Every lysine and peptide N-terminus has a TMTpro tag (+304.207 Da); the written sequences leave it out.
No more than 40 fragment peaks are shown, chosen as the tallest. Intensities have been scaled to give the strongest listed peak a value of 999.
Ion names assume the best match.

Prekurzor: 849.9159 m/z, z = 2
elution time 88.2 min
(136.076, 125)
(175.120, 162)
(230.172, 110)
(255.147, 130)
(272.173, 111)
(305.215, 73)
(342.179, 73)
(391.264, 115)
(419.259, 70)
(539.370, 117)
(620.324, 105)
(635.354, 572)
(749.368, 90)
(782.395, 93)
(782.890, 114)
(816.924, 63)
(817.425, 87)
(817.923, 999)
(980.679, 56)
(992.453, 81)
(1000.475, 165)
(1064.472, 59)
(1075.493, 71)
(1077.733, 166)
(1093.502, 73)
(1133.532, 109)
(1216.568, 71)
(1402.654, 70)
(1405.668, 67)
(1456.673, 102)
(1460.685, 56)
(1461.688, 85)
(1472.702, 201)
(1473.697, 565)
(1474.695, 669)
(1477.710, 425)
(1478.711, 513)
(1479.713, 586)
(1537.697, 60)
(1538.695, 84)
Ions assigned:
  175.120 y1
  272.173 y2
  635.354 y5
  1133.532 y9
  419.259 b1
  1064.472 b6
  255.147 y2-NH3
  342.179 y3-NH3
  1216.568 y10-CH4SO
  1000.475 b6-CH4SO
  391.264 a1
  136.076 imm(Y)
  305.215 tag ion
Candidate peptides:
1) NM[Oxidation]GYYDYISPR - 99%
Formula: C70[13C]7H112N16[15N]2O23S
Theoretical neutral mass: 1697.8044 Da
Matched intensity: 24%
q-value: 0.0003
Organism: Mus musculus
Stretches of unproven order: G3-D6, Y7-S9

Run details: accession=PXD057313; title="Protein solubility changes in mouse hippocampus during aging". The sample was sourced from Mus musculus. Sample details: run type: fraction series; material: hippocampus; fraction: 40. Enzyme used for proteolysis: trypsin. The spectra come from Orbitrap Exploris 480, and fragmentation was by HCD.